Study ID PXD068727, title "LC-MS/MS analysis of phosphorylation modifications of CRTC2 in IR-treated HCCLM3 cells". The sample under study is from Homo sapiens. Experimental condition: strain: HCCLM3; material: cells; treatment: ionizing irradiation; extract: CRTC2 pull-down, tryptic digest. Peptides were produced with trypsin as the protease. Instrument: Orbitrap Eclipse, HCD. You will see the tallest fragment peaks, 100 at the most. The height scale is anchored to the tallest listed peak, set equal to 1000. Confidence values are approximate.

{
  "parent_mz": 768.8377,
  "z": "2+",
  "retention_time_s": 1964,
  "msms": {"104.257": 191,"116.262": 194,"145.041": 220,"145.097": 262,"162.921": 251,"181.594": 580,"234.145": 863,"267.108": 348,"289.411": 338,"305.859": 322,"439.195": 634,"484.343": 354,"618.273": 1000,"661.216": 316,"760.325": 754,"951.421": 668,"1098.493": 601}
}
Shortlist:
#1 TAEHFQEAMEESK 90%
Mods: none
Formula: C64H97N17O25S
Calculated mass: 1535.6562 Da
Mass error: +3.0 ppm
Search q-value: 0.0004
Protein: 45 kDa calcium-binding protein (SDF4, Q9BRK5)
Observed mass: 1535.661 Da
Ion assignments: [(145.097, "a2"), (234.145, "y2"), (267.108, "EH internal"), (439.195, "b4"), (618.273, "y10++"), (760.325, "p-NH3++")]